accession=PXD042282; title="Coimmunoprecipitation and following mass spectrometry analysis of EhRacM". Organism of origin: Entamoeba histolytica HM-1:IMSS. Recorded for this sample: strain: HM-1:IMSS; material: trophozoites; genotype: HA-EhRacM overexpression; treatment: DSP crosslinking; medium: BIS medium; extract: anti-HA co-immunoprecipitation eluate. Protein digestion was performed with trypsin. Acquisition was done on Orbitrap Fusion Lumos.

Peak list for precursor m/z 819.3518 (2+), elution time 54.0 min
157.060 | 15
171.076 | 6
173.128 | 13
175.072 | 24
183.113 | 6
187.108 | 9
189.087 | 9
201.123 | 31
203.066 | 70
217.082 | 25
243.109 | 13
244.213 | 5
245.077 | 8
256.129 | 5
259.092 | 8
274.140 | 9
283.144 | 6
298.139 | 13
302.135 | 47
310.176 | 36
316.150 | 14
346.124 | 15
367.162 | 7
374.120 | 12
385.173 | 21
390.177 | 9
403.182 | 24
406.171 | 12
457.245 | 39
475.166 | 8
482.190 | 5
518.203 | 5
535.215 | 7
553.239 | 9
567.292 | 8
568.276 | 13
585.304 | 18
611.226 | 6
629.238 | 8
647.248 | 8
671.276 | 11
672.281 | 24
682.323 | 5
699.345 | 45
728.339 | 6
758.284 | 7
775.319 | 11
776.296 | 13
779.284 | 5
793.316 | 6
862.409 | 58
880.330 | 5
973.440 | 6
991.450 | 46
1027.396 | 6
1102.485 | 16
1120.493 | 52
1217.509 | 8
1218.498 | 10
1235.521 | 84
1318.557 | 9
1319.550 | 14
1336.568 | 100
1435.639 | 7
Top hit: SDVTDEEYNQFYK (confident, 99%)
Modified residues: none | Formula: C72H100N16O28 | Calculated monoisotopic mass: 1636.6893 Da | Mass error: -0.2 ppm | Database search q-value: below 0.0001 | Protein match: 90 kDa heat shock protein, putative (EHI_163480, C4M3S9) | Protein's organism: Entamoeba histolytica | Observed mass: 1636.689 Da | Residues whose order the peaks leave open: S1-D2, Y12-K13
Peak assignments:
157.060 | 15 <?>
171.076 | 6 <?>
173.128 | 13 <int(VT-CO)>
175.072 | 24 <a2+>
183.113 | 6 <int(VT-H2O)>
187.108 | 9 <?>
189.087 | 9 <int(TD-CO)>
201.123 | 31 <int(VT)>
203.066 | 70 <b2+>
217.082 | 25 <int(TD)>
243.109 | 13 <int(NQ)>
244.213 | 5 <?>
245.077 | 8 <int(DE)>
256.129 | 5 <?>
259.092 | 8 <int(EE)>
274.140 | 9 <a3+>
283.144 | 6 <?>
298.139 | 13 <int(DVT-H2O)>
302.135 | 47 <b3+>
310.176 | 36 <y2+>
316.150 | 14 <int(DVT)>
346.124 | 15 <int(TDE)>
367.162 | 7 <?>
374.120 | 12 <int(DEE)>
385.173 | 21 <b4-H2O+>
390.177 | 9 <int(NQF)>
403.182 | 24 <b4+>
406.171 | 12 <int(YNQ)>
457.245 | 39 <y3+>
475.166 | 8 <int(TDEE)>
482.190 | 5 <?>
518.203 | 5 <?>
535.215 | 7 <int(EYNQ)>
553.239 | 9 <int(YNQF)>
567.292 | 8 <y4-H2O+>
568.276 | 13 <y4-NH3+>
585.304 | 18 <y4+>
611.226 | 6 <?>
629.238 | 8 <b6-H2O+>
647.248 | 8 <b6+>
671.276 | 11 <?>
672.281 | 24 <?>
682.323 | 5 <y5-NH3+>
699.345 | 45 <y5+>
728.339 | 6 <?>
758.284 | 7 <b7-H2O+>
775.319 | 11 <?>
776.296 | 13 <b7+>
779.284 | 5 <?>
793.316 | 6 <?>
862.409 | 58 <y6+>
880.330 | 5 <?>
973.440 | 6 <y7-H2O+>
991.450 | 46 <y7+>
1027.396 | 6 <?>
1102.485 | 16 <y8-H2O+>
1120.493 | 52 <y8+>
1217.509 | 8 <y9-H2O+>
1218.498 | 10 <y9-NH3+>
1235.521 | 84 <y9+>
1318.557 | 9 <y10-H2O+>
1319.550 | 14 <y10-NH3+>
1336.568 | 100 <y10+>
1435.639 | 7 <y11+>